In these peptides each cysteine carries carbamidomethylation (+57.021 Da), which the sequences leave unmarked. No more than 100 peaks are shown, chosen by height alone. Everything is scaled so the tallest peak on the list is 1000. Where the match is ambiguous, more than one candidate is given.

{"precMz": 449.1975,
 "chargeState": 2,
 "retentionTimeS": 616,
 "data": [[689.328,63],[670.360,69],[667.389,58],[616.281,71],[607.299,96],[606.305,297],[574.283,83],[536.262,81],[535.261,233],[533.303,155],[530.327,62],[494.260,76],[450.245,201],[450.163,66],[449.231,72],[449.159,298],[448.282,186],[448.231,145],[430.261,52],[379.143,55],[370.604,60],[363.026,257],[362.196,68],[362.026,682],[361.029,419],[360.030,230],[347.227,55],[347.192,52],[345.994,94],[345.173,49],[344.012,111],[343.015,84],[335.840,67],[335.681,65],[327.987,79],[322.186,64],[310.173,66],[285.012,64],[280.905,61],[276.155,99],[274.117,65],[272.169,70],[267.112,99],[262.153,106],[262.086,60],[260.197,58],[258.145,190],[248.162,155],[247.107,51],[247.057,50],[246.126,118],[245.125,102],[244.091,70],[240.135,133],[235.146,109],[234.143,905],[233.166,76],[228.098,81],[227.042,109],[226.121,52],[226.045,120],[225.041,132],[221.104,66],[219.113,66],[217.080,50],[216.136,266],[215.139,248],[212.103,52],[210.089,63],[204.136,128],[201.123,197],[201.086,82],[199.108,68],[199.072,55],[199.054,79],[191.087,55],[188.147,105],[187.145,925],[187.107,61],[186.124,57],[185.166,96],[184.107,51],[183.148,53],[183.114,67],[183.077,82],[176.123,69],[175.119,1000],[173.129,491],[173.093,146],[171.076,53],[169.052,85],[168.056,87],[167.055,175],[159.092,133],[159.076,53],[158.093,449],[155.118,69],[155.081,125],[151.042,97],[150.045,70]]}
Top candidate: SGM[Oxidation]ASWSR (confidence 95%)
Molecular formula: C36H56N12O13S; Error: -0.7 ppm; Cleavages seen: 3 of 7; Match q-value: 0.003; Source protein: Steryl-sulfatase (STS, P08842); Position in protein: 91-98; Organism: Homo sapiens; Order not fixed by the main ion series: S1-M3, A4-W6
Peaks accounted for:
- 158.09: y1-NH3
- 159.09: Imm-W
- 175.12: y1
- 176.12: y1 isotope
- 228.10: b3-CH4SO
- 245.13: y2-NH3
- 262.15: y2
- 606.31: y5

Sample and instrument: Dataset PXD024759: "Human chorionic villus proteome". The sample was prepared from Homo sapiens. Proteins were cut into peptides with trypsin. Source instrument: Q Exactive.